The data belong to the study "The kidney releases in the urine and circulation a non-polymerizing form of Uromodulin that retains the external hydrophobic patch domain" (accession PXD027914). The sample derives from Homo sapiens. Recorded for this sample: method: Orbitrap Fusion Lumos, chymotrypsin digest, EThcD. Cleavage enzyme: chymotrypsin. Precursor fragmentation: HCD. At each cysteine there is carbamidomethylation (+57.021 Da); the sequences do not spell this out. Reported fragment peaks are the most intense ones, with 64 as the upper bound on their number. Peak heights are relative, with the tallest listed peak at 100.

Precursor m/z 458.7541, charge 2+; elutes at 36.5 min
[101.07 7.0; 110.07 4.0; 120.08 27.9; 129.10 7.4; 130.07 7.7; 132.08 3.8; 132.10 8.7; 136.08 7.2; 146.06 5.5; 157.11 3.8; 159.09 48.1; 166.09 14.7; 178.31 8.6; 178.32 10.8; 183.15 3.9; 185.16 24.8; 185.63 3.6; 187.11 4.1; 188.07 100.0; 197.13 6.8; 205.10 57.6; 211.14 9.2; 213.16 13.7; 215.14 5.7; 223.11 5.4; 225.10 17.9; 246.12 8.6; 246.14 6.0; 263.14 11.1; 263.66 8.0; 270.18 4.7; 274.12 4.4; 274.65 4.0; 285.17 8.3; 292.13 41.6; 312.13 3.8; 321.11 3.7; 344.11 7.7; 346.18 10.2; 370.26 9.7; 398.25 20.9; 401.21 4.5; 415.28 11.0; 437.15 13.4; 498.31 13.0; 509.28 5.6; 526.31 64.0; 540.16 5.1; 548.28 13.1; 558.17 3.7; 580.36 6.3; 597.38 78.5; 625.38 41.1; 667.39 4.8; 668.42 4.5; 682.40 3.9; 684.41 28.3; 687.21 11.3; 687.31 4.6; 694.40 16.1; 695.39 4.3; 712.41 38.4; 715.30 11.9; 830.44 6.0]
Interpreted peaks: 597.38 a5, 526.31 b4, 205.10 y1, 159.09 W immonium, 292.13 y2, 625.38 b5, 712.41 b6, 684.41 a6, 398.25 b3, 694.40 b6-H2O, 498.31 a4, 370.26 a3, 285.17 b2, 263.66 b4^2+, 101.07 Q immonium, 509.28 b4-NH3, 274.12 y2-H2O, 695.39 b6-NH3
Shortlist:
* RQIQVSW | secure, 99%
Modified residues: none | Theoretical neutral mass: 915.4926 Da | Precursor mass error: +1.1 ppm | From protein: Immunoglobulin heavy constant mu (IGHM, P01871) | Species: Homo sapiens | Precursor neutral mass: 915.494 Da | Peptide ends: one end was not made by the enzyme | Residues whose order the peaks leave open: R1-Q2